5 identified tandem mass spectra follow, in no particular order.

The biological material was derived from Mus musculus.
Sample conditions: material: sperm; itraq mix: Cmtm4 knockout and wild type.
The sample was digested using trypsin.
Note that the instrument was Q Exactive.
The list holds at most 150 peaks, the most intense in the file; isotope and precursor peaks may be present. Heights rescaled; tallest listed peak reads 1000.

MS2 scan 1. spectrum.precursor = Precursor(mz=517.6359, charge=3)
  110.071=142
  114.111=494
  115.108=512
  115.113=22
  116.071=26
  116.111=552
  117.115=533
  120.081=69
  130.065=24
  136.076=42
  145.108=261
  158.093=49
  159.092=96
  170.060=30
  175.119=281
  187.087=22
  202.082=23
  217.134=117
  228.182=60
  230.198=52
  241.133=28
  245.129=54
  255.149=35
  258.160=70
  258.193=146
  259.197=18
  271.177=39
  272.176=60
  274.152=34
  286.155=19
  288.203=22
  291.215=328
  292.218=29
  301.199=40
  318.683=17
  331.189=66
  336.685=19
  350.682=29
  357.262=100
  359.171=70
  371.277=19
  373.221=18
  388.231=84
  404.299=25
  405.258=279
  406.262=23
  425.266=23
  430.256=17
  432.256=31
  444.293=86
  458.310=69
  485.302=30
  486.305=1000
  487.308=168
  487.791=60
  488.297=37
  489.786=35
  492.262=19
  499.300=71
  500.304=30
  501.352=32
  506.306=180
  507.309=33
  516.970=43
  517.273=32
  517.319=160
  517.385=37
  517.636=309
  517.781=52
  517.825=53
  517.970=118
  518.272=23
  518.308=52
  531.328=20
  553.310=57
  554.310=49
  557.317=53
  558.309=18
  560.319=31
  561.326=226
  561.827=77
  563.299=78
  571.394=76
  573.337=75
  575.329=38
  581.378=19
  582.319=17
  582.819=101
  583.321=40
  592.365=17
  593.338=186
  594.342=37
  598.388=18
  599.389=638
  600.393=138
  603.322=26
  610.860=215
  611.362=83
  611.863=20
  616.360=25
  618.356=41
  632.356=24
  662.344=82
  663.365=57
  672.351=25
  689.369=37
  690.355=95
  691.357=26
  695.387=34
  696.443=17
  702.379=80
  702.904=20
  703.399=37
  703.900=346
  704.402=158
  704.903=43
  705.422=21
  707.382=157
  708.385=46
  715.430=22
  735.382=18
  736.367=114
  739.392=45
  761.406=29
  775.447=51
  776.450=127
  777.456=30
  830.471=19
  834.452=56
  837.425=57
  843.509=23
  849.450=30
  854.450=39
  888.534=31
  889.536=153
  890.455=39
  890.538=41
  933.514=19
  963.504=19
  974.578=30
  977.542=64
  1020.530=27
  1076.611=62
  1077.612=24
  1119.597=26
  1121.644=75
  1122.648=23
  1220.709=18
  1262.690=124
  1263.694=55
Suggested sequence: (itraq4)-WVFK(itraq4)EEGVLR
Assignment confidence: firm, 99%
Error: -0.1 ppm; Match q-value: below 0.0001; Precursor neutral mass: 1549.886 Da
Annotation: 114.11 -> tag reporter, 115.11 -> tag reporter, 115.11 -> tag reporter, 116.11 -> tag reporter, 117.12 -> tag reporter, 120.08 -> imm(F), 145.11 -> cleaved tag, 158.09 -> y(1)-NH3, 159.09 -> imm(W), 175.12 -> y(1), 271.18 -> y(2)-NH3, 288.20 -> y(2), 331.19 -> b(1), 425.27 -> b(4)++, 430.26 -> b(2), 444.29 -> y(4), 487.79 -> y(7)++, 488.30 -> y(7)++ M+1, 489.79 -> b(5)++, 517.64 -> prec+++, 517.97 -> prec+++ M+1, 518.31 -> prec+++ M+2, 561.33 -> y(8)++, 561.83 -> y(8)++ M+1, 573.34 -> y(5), 582.82 -> b(7)++, 583.32 -> b(7)++ M+1, 610.86 -> y(9)++, 611.36 -> y(9)++ M+1, 611.86 -> y(9)++ M+2, 632.36 -> b(8)++, 702.38 -> y(6), 974.58 -> y(7), 1121.64 -> y(8), 1122.65 -> y(8) M+1, 1220.71 -> y(9)
Probable co-eluting peptide: (itraq4)-IVEIPFNSTNK(itraq4)/3 at m/z 517.30, with 291.22 -> y(1), 357.26 -> b(2), 405.26 -> y(2), 486.31 -> b(3), 506.31 -> y(3), 593.34 -> y(4), 599.39 -> b(4), 696.44 -> b(5), 707.38 -> y(5), 843.51 -> b(6), 854.45 -> y(6)

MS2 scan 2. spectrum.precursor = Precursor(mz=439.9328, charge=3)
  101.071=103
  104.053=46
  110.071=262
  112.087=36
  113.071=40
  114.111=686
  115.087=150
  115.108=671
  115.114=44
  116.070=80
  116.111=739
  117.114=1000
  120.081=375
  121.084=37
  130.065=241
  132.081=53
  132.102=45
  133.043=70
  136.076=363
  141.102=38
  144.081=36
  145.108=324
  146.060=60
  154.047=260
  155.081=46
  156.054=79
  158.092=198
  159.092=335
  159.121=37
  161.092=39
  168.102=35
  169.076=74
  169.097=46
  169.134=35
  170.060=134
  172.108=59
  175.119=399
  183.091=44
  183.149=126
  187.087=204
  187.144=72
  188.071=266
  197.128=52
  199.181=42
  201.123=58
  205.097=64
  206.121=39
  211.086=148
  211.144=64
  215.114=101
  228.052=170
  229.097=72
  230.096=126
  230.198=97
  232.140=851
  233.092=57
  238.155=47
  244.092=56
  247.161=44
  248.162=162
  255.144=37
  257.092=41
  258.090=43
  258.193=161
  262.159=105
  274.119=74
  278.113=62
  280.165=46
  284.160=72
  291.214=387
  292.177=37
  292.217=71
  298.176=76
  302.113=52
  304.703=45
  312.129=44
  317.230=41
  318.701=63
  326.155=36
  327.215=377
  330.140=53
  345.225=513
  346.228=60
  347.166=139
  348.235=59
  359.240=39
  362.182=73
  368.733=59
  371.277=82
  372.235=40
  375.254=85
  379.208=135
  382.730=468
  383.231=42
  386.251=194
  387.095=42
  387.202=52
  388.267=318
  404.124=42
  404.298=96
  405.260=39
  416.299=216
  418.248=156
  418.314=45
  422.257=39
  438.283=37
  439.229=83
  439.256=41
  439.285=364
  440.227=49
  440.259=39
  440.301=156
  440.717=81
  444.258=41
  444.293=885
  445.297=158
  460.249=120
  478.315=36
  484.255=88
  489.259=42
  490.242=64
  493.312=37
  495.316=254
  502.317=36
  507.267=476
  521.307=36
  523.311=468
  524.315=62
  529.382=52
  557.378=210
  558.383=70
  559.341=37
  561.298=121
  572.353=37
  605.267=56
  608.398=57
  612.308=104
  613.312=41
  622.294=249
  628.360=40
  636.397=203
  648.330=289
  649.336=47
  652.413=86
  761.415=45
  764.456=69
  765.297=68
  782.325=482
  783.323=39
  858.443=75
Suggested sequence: (itraq4)-SLVIISTLDGR
Assignment confidence: firm, 99%
Error: -1.5 ppm; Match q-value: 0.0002; Precursor neutral mass: 1316.777 Da
Annotation: 112.09 -> imm(R-NH3), 114.11 -> tag reporter, 115.11 -> tag reporter, 115.11 -> tag reporter, 116.11 -> tag reporter, 117.11 -> tag reporter, 145.11 -> cleaved tag, 158.09 -> y(1)-NH3, 175.12 -> y(1), 215.11 -> y(2)-NH3, 232.14 -> b(1), 317.23 -> a(2), 327.22 -> b(2)-H2O, 330.14 -> y(3)-NH3, 345.23 -> b(2), 346.23 -> b(2) M+1, 347.17 -> y(3), 416.30 -> a(3), 444.29 -> b(3), 445.30 -> b(3) M+1, 460.25 -> y(4), 529.38 -> a(4), 557.38 -> b(4), 558.38 -> b(4) M+1, 561.30 -> y(5), 648.33 -> y(6), 649.34 -> y(6) M+1, 761.42 -> y(7)

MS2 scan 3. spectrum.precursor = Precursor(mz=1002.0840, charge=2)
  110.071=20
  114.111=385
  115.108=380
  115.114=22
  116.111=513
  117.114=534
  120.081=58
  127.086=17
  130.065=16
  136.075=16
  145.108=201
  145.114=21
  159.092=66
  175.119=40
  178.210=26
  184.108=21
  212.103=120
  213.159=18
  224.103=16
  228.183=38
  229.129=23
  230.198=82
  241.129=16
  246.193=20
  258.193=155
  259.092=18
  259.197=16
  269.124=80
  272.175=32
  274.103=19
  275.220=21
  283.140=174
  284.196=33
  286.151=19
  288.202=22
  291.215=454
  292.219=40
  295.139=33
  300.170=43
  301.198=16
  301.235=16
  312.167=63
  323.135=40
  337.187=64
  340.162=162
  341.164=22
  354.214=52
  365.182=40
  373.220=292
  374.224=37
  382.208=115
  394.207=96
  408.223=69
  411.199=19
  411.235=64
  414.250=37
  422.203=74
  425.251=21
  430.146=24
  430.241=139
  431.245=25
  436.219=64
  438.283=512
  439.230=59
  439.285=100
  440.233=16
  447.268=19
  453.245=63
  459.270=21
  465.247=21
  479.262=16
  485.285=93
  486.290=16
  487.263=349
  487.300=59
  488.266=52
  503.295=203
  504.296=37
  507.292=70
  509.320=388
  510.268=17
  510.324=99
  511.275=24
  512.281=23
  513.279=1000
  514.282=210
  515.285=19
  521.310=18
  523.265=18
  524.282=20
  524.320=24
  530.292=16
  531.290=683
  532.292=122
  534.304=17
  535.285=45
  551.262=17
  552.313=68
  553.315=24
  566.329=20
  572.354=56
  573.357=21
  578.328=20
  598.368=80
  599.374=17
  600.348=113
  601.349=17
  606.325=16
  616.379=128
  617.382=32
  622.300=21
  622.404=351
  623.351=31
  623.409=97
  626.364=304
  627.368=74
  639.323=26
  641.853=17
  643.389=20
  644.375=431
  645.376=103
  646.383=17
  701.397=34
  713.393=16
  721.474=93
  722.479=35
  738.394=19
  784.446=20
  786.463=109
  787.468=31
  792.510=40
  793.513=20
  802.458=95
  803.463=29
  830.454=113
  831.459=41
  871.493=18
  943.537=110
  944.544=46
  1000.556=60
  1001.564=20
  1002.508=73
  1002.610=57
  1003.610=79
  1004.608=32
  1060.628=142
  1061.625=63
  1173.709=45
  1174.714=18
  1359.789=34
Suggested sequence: (itraq4)-LDGTIWLGPNAVLAFK(itraq4)
Assignment confidence: firm, 99%
Error: +2.0 ppm; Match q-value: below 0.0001; Precursor neutral mass: 2002.153 Da
Annotation: 114.11 -> tag reporter, 115.11 -> tag reporter, 115.11 -> tag reporter, 116.11 -> tag reporter, 117.11 -> tag reporter, 120.08 -> imm(F), 145.11 -> cleaved tag, 159.09 -> imm(W), 184.11 -> int(PN-CO), 212.10 -> int(PN), 213.16 -> int(VL), 230.20 -> a(1), 258.19 -> b(1), 259.20 -> b(1) M+1, 269.12 -> int(GPN), 272.18 -> int(IW-CO), 274.10 -> int(DGT), 283.14 -> int(PNA), 284.20 -> int(AVL), 291.22 -> y(1), 292.22 -> y(1) M+1, 300.17 -> int(IW), 340.16 -> int(GPNA), 341.16 -> int(GPNA) M+1, 373.22 -> b(2), 374.22 -> b(2) M+1, 382.21 -> int(LGPN), 430.24 -> b(3), 431.25 -> b(3) M+1, 438.28 -> y(2), 439.29 -> y(2) M+1, 503.30 -> a(4), 504.30 -> a(4) M+1, 509.32 -> y(3), 510.32 -> y(3) M+1, 513.28 -> b(4)-H2O, 514.28 -> b(4)-H2O M+1, 515.29 -> b(4)-H2O M+2, 531.29 -> b(4), 532.29 -> b(4) M+1, 566.33 -> int(PNAVLA), 616.38 -> a(5), 617.38 -> a(5) M+1, 622.40 -> y(4), 623.41 -> y(4) M+1, 626.36 -> b(5)-H2O, 627.37 -> b(5)-H2O M+1, 644.38 -> b(5), 645.38 -> b(5) M+1, 646.38 -> b(5) M+2, 721.47 -> y(5), 722.48 -> y(5) M+1, 792.51 -> y(6), 793.51 -> y(6) M+1, 802.46 -> a(6), 803.46 -> a(6) M+1, 830.45 -> b(6), 831.46 -> b(6) M+1, 943.54 -> b(7), 944.54 -> b(7) M+1, 1060.63 -> y(9), 1061.63 -> y(9) M+1, 1173.71 -> y(10), 1174.71 -> y(10) M+1, 1359.79 -> y(11)

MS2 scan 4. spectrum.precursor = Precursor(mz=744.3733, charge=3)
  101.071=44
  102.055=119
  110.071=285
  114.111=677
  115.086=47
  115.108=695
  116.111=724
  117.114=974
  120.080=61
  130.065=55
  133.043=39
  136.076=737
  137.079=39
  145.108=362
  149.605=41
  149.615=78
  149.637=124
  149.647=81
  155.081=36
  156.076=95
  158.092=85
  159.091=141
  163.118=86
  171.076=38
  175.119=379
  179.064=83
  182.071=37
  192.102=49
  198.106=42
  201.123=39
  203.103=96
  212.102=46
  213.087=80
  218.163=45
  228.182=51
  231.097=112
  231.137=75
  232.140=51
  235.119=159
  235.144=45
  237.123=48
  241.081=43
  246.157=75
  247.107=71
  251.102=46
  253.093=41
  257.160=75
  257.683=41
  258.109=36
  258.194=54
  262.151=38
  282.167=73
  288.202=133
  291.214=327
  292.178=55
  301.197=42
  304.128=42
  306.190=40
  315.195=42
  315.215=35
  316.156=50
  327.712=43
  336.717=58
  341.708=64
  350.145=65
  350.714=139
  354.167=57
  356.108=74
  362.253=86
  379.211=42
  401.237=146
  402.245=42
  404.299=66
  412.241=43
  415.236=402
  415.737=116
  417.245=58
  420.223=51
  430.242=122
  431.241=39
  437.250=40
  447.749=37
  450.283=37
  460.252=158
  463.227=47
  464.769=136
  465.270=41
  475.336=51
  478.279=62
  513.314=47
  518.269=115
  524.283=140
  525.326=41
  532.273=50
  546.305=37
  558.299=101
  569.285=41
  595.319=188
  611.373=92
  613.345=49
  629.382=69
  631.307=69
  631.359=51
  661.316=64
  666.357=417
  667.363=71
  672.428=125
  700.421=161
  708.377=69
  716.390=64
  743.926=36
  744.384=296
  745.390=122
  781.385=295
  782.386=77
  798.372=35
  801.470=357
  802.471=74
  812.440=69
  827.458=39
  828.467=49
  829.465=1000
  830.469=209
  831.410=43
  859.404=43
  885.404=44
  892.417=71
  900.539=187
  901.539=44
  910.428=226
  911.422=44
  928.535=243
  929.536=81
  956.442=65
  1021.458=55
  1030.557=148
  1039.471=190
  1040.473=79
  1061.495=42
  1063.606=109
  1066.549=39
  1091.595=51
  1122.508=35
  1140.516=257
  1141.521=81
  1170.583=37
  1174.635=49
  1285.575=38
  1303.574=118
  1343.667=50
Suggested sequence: (itraq4)-RGAISAEVYTEEDAASYVR
Assignment confidence: firm, 99%
Error: -0.3 ppm; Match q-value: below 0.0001; Precursor neutral mass: 2230.098 Da
Annotation: 102.06 -> imm(E), 114.11 -> tag reporter, 115.11 -> tag reporter, 116.11 -> tag reporter, 117.11 -> tag reporter, 136.08 -> imm(Y), 137.08 -> imm(Y) M+1, 145.11 -> cleaved tag, 158.09 -> y(1)-NH3, 175.12 -> y(1), 201.12 -> int(IS), 203.10 -> int(TE-CO), 213.09 -> int(TE-H2O), 231.10 -> int(TE), 251.10 -> int(SY), 257.16 -> y(2)-NH3, 258.11 -> int(DAA), 306.19 -> b(5)-H2O++, 315.20 -> b(5)++, 341.71 -> b(6)-H2O++, 350.71 -> b(6)++, 412.24 -> b(3)-NH3, 415.24 -> b(7)++, 415.74 -> b(7)++ M+1, 420.22 -> y(3)-NH3, 437.25 -> y(3), 464.77 -> b(8)++, 465.27 -> b(8)++ M+1, 524.28 -> y(4), 525.33 -> b(4)-NH3, 546.31 -> b(9)++, 595.32 -> y(5), 611.37 -> b(5)-H2O, 629.38 -> b(5), 666.36 -> y(6), 667.36 -> y(6) M+1, 672.43 -> a(6), 700.42 -> b(6), 781.39 -> y(7), 782.39 -> y(7) M+1, 801.47 -> a(7), 802.47 -> a(7) M+1, 812.44 -> b(7)-NH3, 829.47 -> b(7), 830.47 -> b(7) M+1, 892.42 -> y(8)-H2O, 900.54 -> a(8), 901.54 -> a(8) M+1, 910.43 -> y(8), 928.54 -> b(8), 929.54 -> b(8) M+1, 1021.46 -> y(9)-H2O, 1039.47 -> y(9), 1040.47 -> y(9) M+1, 1063.61 -> a(9), 1091.60 -> b(9), 1122.51 -> y(10)-H2O, 1140.52 -> y(10), 1141.52 -> y(10) M+1, 1174.64 -> b(10)-H2O, 1285.58 -> y(11)-H2O, 1303.57 -> y(11)

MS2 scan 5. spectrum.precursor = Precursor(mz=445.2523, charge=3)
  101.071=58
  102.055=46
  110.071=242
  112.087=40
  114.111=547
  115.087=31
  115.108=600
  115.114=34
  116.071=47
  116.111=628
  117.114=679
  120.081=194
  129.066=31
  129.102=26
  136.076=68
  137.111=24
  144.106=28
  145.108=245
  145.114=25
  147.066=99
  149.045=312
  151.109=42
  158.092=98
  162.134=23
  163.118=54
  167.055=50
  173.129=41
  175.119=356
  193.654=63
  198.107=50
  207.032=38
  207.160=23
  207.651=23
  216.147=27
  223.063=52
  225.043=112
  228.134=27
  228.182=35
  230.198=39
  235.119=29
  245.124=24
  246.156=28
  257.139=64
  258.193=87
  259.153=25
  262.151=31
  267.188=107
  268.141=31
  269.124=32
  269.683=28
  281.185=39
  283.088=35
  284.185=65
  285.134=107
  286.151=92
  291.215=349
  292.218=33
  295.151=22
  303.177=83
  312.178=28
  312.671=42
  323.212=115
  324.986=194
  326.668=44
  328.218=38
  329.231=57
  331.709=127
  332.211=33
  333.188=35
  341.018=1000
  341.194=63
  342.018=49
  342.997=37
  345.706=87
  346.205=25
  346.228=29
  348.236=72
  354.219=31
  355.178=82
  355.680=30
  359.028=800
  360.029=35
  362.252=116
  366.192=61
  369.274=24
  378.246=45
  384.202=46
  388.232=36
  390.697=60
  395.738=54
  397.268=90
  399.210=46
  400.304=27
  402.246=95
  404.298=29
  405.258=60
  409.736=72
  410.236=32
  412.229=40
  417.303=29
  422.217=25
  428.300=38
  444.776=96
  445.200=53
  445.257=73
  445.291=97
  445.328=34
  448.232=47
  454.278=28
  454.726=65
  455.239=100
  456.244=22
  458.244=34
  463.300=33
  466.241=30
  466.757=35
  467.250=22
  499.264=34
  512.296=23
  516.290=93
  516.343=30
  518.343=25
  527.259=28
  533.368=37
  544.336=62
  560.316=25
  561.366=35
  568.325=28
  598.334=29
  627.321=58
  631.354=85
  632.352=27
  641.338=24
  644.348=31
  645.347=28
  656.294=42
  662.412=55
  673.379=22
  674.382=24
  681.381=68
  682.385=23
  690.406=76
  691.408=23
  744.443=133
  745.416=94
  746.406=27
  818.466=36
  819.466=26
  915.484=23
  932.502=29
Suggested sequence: (itraq4)-RLFEQNVQR
Assignment confidence: firm, 99%
Error: -2.5 ppm; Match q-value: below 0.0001; Precursor neutral mass: 1332.735 Da
Annotation: 101.07 -> imm(Q), 102.06 -> imm(E), 112.09 -> imm(R-NH3), 114.11 -> tag reporter, 115.11 -> tag reporter, 115.11 -> tag reporter, 116.11 -> tag reporter, 117.11 -> tag reporter, 120.08 -> imm(F), 145.11 -> cleaved tag, 151.11 -> b(1)++, 158.09 -> y(1)-NH3, 175.12 -> y(1), 207.65 -> b(2)++, 281.19 -> b(3)++, 286.15 -> y(2)-NH3, 303.18 -> y(2), 345.71 -> b(4)++, 346.21 -> b(4)++ M+1, 397.27 -> b(2)-NH3, 402.25 -> y(3), 409.74 -> b(5)++, 410.24 -> b(5)++ M+1, 445.26 -> prec+++, 458.24 -> b(6)-NH3++, 466.76 -> b(6)++, 499.26 -> y(4)-NH3, 516.29 -> y(4), 533.37 -> a(3), 544.34 -> b(3)-NH3, 561.37 -> b(3), 627.32 -> y(5)-NH3, 644.35 -> y(5), 662.41 -> a(4), 673.38 -> b(4)-NH3, 690.41 -> b(4), 691.41 -> b(4) M+1, 818.47 -> b(5), 819.47 -> b(5) M+1, 915.48 -> b(6)-NH3, 932.50 -> b(6)